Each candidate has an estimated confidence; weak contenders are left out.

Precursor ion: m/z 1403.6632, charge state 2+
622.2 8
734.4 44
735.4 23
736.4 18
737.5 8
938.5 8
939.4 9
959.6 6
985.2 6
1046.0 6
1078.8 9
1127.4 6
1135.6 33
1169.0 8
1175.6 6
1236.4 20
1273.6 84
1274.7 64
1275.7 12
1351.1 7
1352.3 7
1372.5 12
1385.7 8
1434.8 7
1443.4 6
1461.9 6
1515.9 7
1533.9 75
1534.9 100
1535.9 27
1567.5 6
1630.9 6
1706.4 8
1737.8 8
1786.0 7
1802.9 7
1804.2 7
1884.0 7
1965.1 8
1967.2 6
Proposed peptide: GYDSDNPRVPGDVGMAGVAVDSILDMR
ID confidence: possible
Annotation:
- y6, 734.4
- y6 iso1, 735.4
- y11, 1175.6
- y24^2+, 1236.4
- b12, 1273.6
- b12 iso1, 1274.7
- b13, 1372.5
- y14, 1434.8
- y15-H2O, 1515.9
- y15, 1533.9
- y16-H2O, 1630.9
- y18-NH3, 1786.0
- y18, 1802.9
- y19-H2O, 1884.0

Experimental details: The sample under study is from Cutibacterium granulosum DSM 20700. Digested with trypsin. Mass spectrometer Orbitrap Fusion Lumos, fragmentation CID. Fragments were measured at unit resolution, so match them within 0.5 m/z.